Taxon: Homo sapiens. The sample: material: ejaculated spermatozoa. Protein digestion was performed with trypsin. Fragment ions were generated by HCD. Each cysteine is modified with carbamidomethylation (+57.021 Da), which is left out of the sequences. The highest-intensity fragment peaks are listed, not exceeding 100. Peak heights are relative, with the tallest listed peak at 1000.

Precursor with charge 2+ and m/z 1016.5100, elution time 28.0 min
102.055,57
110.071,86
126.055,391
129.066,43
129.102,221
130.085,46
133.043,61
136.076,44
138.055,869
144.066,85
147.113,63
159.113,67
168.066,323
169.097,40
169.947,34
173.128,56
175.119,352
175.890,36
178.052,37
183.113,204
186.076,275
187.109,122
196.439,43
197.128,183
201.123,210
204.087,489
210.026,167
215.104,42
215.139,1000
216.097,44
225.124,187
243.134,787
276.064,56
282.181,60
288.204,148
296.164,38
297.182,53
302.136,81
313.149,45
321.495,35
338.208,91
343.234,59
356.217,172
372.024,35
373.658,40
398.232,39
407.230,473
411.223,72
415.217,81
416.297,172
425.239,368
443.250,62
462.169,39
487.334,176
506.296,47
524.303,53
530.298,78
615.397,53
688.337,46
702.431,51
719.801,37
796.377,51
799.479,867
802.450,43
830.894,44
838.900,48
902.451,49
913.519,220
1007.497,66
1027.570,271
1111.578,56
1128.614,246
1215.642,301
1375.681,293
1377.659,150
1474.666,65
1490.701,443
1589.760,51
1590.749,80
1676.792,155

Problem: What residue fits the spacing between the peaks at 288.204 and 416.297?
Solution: The two peaks differ by 128.093; this matches lysine (K), residue mass 128.095.

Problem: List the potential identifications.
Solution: EILSVDCSTNNPSQAKLR, 99%

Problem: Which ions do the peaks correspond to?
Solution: a_1 (102.06); immonium C(cam) (133.04); internal SV-CO (159.11); internal SV-H2O (169.10); internal LS-CO (173.13); y_1 (175.12); internal LS-H2O (183.11); internal SV (187.11); internal LS (201.12); internal VD (215.10); a_2 (215.14); internal TN (216.10); b_2-H2O (225.12); b_2 (243.13); internal DC (276.06); y_2 (288.20); internal SVD (302.14); internal PSQ (313.15); b_3-H2O (338.21); b_3 (356.22); internal LSVD (415.22); y_3 (416.30); b_4-H2O (425.24); b_4 (443.25); internal SVDC (462.17); y_4 (487.33); b_5-H2O (524.30); y_5 (615.40); y_12²⁺ (688.34); y_6 (702.43); y_7 (799.48); y_15²⁺ (838.90); y_8 (913.52); precursor-H2O²⁺ (1007.50); y_9 (1027.57); y_10-NH3 (1111.58); y_10 (1128.61); y_11 (1215.64); y_12 (1375.68); y_13 (1490.70); y_14 (1589.76); y_15 (1676.79)

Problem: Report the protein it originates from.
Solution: Clusterin (CLU, P10909), residues 307 to 324.

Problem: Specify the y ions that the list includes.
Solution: y1, y2, y3, y4, y5, y6, y7, y8, y9, y10, y11, y12, y13, y14 and y15.